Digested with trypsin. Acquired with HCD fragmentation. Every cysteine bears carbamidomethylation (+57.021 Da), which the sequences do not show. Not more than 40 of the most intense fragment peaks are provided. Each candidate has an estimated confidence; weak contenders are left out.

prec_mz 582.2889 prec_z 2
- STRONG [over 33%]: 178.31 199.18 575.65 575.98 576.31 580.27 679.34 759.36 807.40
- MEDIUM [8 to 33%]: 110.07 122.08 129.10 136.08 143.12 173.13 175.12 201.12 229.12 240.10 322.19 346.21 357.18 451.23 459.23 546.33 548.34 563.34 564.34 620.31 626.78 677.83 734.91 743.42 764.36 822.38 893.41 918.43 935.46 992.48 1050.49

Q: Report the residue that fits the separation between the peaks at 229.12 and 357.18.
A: gap=128.06; residue=glutamine (Q); residue mass=128.06

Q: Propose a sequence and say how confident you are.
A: LDQQVEEFR
Assignment confidence: 0.99

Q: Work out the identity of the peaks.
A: 175.12 = y1 | 201.12 = a2 | 229.12 = b2 | 322.19 = y2 | 357.18 = b3 | 451.23 = y3 | 459.23 = y7-H2O^2+ | 580.27 = y4 | 679.34 = y5 | 807.40 = y6 | 918.43 = y7-NH3 | 935.46 = y7 | 1050.49 = y8

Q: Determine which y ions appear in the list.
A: y1, y2, y3, y4, y5, y6, y7 and y8.

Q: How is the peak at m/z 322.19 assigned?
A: What appears at m/z 322.19 is y2, namely the last 2 residues (FR), charge 1+.

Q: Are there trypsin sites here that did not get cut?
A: None.